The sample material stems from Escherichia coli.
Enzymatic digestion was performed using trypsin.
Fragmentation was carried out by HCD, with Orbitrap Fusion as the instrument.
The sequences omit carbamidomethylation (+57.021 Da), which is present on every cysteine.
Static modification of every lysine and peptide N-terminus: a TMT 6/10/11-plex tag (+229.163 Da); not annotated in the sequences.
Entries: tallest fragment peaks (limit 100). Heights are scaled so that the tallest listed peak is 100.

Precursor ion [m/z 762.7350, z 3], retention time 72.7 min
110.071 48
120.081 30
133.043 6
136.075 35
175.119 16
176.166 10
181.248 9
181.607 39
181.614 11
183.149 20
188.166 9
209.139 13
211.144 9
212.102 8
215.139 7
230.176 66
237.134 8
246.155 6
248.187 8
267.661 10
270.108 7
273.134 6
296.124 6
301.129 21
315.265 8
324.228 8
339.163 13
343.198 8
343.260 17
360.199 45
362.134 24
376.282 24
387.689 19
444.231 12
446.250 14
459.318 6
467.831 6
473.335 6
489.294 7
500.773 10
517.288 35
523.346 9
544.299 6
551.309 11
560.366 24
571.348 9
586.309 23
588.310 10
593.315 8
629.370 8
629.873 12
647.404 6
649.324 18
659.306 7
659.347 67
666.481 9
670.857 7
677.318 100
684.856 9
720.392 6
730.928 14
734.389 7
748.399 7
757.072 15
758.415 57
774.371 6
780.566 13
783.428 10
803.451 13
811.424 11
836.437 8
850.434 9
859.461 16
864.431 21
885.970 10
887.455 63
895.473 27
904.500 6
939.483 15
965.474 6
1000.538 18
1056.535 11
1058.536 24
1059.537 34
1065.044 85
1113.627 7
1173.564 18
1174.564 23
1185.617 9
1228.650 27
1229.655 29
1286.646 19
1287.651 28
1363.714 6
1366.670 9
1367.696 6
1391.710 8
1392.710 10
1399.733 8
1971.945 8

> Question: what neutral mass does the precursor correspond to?
In daltons, 2285.183, from (m/z − 1.00728) × 3.

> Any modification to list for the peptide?
No reportable modification.

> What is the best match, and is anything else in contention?
SEACPLILDYHVALDNAR (firm)

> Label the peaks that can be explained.
110.071 (immonium H); 133.043 (immonium C(cam)); 136.075 (immonium Y); 175.119 (y1); 246.155 (y2); 324.228 (internal PLI); 360.199 (y3); 446.250 (b2); 489.294 (a3); 517.288 (b3); 588.310 (y5); 659.306 (b4-H2O); 659.347 (y6); 677.318 (b4); 748.399 (y13-NH3++); 758.415 (y7); 774.371 (b5); 887.455 (b6); 895.473 (y8); 1000.538 (b7); 1056.535 (b17++); 1058.536 (y9); 1113.627 (b8); 1173.564 (y10); 1174.564 (y10 M+1); 1228.650 (b9); 1229.655 (b9 M+1); 1286.646 (y11); 1287.651 (y11 M+1); 1363.714 (a10); 1391.710 (b10); 1392.710 (b10 M+1); 1399.733 (y12)

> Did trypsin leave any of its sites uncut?
No site was missed.

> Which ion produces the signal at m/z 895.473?
The peak at m/z 895.473 is assigned to y8, which represents the last 8 residues (HVALDNAR), charge 1+.

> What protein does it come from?
Adenylosuccinate synthetase (purA, P0A7D6), residues 101 to 118.

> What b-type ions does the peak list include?
b2, b3, b4, b5, b6, b7, b8, b9, b10 and b17.